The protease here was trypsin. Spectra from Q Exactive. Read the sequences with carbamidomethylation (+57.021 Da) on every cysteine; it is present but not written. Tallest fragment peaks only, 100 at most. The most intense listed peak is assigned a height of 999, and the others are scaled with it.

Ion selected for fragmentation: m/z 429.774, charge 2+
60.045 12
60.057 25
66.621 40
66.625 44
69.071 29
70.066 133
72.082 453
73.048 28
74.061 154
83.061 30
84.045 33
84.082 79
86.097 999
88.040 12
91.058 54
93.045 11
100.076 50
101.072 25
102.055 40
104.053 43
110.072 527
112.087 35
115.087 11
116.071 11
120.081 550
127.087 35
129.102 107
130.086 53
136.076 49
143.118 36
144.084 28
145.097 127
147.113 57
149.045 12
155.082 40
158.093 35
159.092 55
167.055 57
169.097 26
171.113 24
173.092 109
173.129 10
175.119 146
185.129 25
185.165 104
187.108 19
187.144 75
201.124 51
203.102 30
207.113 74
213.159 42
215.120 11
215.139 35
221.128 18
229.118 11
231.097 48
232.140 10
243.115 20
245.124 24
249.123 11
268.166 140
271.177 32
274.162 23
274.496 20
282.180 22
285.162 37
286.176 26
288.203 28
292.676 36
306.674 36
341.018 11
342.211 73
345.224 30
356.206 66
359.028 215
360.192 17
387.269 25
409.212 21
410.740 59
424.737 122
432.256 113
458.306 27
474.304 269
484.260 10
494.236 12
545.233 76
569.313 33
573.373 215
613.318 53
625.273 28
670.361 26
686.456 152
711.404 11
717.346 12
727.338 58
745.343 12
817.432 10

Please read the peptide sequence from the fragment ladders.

With m/z 429.774 and charge 2+, the precursor has a neutral mass of 857.533 Da.

y ions in order from the C-terminus, measured from water plus a proton (19.018):
y1 175.119: +156.101 = R
y2 288.203: +113.084 = L/I
y3 387.269: +99.066 = V
y4 474.304: +87.035 = S
y5 573.373: +99.069 = V
y6 686.456: +113.083 = L/I
Delta (MH+ - last y): 172.08 = a mass that would fit A + T

The b ions, taken from the N-terminus, build up from a proton (1.007):
b2 173.092: +172.085 = a mass that would fit A + T
b3 286.176: +113.084 = L/I

These singly charged ions give only part of the sequence: (172.085 Da)LVSVLR. L stands for leucine or isoleucine, which have the same mass.

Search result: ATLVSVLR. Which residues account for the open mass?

AT weighs 172.085, for the gap of 172.085.
Peptide mass: 857.533 Da (calculated).

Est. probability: 0.99
Peak assignments: 60.045 [imm(S)], 72.082 [imm(V)], 74.061 [imm(T)], 86.097 [imm(L/I)], 112.087 [imm(R-NH3)], 145.097 [a2], 155.082 [b2-H2O], 158.093 [y1-NH3], 173.092 [b2], 175.119 [y1], 268.166 [b3-H2O], 271.177 [y2-NH3], 286.176 [b3], 288.203 [y2], 387.269 [y3], 474.304 [y4], 573.373 [y5], 686.456 [y6]
Another precursor seems to contribute: RRPAMVHFTEVFTHGLSR (5+), giving 432.256 [y4], 569.313 [y5], 670.361 [y6], 711.404 [b6], 817.432 [y7]